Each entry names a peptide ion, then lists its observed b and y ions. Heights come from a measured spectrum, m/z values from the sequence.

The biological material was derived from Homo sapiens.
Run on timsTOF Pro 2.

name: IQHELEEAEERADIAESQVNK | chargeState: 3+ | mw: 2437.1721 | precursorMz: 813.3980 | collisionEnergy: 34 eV
mass/charge	relative abundance	assignment
508.251	466	b4
575.315	370	y5
615.826	375	y11 2+
621.336	240	b5
680.347	303	y12 2+
682.826	629	b11 2+
704.357	380	y6
750.378	380	b6
775.858	572	b13 2+
832.400	341	b14 2+
844.908	471	y15 2+
867.918	490	b15 2+
879.421	298	b7
888.479	552	y8
932.440	375	b16 2+
965.971	999	y17 2+
1003.505	48	y9
1030.493	476	y18 2+
1079.500	139	b9
1089.519	370	b19 2+
1099.022	697	y19 2+

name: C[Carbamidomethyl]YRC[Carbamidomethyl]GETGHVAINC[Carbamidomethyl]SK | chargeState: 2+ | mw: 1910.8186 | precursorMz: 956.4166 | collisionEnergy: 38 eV
mass/charge	relative abundance	assignment
394.175	987	y3
621.302	831	y5
692.340	999	y6
697.254	108	b5
927.345	457	b7
1086.536	108	y10
1518.658	891	b13
1588.732	518	y14

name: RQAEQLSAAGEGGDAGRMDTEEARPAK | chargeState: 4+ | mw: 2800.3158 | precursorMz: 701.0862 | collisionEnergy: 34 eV
mass/charge	relative abundance	assignment
285.167	265	b2
307.156	493	b5 2+
407.214	466	b7 2+
442.733	449	b8 2+
478.251	372	b9 2+
485.247	322	b4
506.762	365	b10 2+
542.341	295	y5
599.794	329	b12 2+
613.305	999	b5
652.325	205	y11 2+
680.836	523	y12 2+
716.354	251	y13 2+
726.389	198	b6
773.868	617	y14 2+
802.378	409	y15 2+
813.421	382	b7
830.889	298	y16 2+
884.458	288	b8
895.410	322	y17 2+
901.474	238	y8
923.921	627	y18 2+
955.496	329	b9
959.440	315	y19 2+
994.958	989	y20 2+
1012.517	449	b10
1038.474	127	y21 2+

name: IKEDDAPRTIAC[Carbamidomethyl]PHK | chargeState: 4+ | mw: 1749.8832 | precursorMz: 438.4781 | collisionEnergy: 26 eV
mass/charge	relative abundance	assignment
242.186	416	b2
284.172	999	y2
371.229	669	b3
381.224	587	y3
486.256	232	b4
491.766	484	y8 2+
513.764	566	b9 2+
540.293	669	y9 2+
541.255	437	y4
575.811	416	y10 2+
605.825	549	b11 2+
612.292	43	y5
633.325	544	y11 2+
690.838	639	y12 2+
725.376	450	y6
755.359	802	y13 2+
769.373	227	b7
826.424	274	y7
925.474	390	b8
1026.521	347	b9